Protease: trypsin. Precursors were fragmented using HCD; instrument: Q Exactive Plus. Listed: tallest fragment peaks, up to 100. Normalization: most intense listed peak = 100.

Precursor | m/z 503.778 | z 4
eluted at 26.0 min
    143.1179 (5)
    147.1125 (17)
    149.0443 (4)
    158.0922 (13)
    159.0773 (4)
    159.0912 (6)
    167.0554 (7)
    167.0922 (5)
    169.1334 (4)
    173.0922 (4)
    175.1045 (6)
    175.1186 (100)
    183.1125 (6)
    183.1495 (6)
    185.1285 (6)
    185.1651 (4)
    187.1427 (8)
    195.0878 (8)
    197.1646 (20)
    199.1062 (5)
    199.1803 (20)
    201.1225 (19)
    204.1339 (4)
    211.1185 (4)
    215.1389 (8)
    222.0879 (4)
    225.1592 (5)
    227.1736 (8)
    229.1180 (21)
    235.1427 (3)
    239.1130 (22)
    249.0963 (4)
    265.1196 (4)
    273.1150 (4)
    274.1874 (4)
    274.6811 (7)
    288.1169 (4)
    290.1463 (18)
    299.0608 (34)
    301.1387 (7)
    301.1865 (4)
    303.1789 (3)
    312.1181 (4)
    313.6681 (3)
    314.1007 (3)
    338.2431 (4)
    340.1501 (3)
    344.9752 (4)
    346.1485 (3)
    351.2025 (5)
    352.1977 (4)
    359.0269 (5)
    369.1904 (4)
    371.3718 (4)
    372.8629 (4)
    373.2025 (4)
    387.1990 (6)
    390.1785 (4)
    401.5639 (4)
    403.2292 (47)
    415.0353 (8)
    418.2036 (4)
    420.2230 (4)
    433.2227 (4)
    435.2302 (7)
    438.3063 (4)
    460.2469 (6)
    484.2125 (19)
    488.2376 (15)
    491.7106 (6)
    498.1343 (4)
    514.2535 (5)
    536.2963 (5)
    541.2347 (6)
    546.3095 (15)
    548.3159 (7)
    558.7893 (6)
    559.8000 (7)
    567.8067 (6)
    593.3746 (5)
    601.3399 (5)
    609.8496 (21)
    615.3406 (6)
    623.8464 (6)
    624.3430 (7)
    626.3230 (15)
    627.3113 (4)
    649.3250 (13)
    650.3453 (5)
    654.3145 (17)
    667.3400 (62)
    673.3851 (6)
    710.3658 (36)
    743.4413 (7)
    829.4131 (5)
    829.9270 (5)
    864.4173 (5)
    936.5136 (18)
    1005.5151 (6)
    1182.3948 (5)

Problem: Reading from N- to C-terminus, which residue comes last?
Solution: Arginine, R.

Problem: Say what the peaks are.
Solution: 175.1186: y1 +R; 290.1463: y2 +D; 403.2292: y3 +L; 667.3400: y5 +YT; 936.5136: y8 +GIV; 710.3658: y12++; 829.4131: y14++ +TH; 593.3746: b5; 623.8464: b11++; 673.3851: b12++ +V; 158.0922: y1-NH3; 273.1150: y2-NH3; 649.3250: y5-H2O; 460.2469: y8-NH3++; 225.1592: b2-NH3; 338.2431: b3-NH3; 169.1334: b3-H2O++; 438.3063: b4-H2O; 558.7893: b10-NH3++; 615.3406: b11-NH3++; 352.1977: int(LTH); 369.1904: int(PDR); 484.2125: int(PDRN[Deamidated]); 541.2347: int(PDRN[Deamidated]G); 624.3430: b11++ isotope

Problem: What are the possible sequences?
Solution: KLLTHPDRN[Deamidated]GIVYTLDR
P(correct): 95%
Could also be: none in contention